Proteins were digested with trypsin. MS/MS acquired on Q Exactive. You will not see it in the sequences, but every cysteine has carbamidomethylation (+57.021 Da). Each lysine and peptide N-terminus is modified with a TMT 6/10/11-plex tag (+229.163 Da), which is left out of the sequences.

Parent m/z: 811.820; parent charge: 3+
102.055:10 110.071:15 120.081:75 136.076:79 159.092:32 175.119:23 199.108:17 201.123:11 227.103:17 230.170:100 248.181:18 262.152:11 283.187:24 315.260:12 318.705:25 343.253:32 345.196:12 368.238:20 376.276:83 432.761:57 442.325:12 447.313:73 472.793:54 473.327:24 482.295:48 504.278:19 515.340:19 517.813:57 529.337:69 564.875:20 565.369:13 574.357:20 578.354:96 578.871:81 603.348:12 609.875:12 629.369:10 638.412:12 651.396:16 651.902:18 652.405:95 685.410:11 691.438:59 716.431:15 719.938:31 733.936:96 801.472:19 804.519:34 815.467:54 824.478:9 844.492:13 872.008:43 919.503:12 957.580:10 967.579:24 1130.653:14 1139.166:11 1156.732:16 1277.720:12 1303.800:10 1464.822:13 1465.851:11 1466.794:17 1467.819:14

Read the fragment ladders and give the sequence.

A neutral mass of 2432.438 Da follows from the precursor at m/z 811.820 with charge 3+.

y series read C-terminus first; origin at water plus a proton (19.018):
y1 376.276: +357.258 = K(+229.16)
y2 447.313: +71.037 = A
y3 578.354: +131.041 = M
y4 691.438: +113.084 = L/I
y5 804.519: +113.081 = L/I
y6 967.579: +163.060 = Y
y7 1130.653: +163.074 = Y
y8 1277.720: +147.067 = F
Delta (MH+ - last y): 1155.73 = an open gap

Take a proton (1.007) as the start and read the b series from the N-terminus:
b1 345.196: +344.189 = D with the terminal +229.16
b 1156.732: +811.536 = an open gap
b 1303.800: +147.068 = F

Reading, N- to C-terminus: D<gap 811.536>FYYLLMAK (unresolved stretches are given as masses). Each L may be isoleucine.

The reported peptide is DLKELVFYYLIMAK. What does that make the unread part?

811.536 Da is LK(+229.16)ELV, whose residues add up to 811.537.
Its calculated mass is 2432.436 Da, and the precursor gives 2432.438.

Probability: 99%
Marked peaks: {"imm. E": 102.055, "imm. F": 120.081, "imm. Y": 136.076, "intact tag": 230.170, "b1": 345.196, "y1": 376.276, "y2": 447.313, "b4++": 472.793, "b5++": 529.337, "y3": 578.354, "b6++": 578.871, "b7++": 652.405, "y4": 691.438, "b8++": 733.936, "y5": 804.519, "b9++": 815.467, "b10++": 872.008, "y6": 967.579, "y7": 1130.653, "b6": 1156.732, "y8": 1277.720, "b7": 1303.800}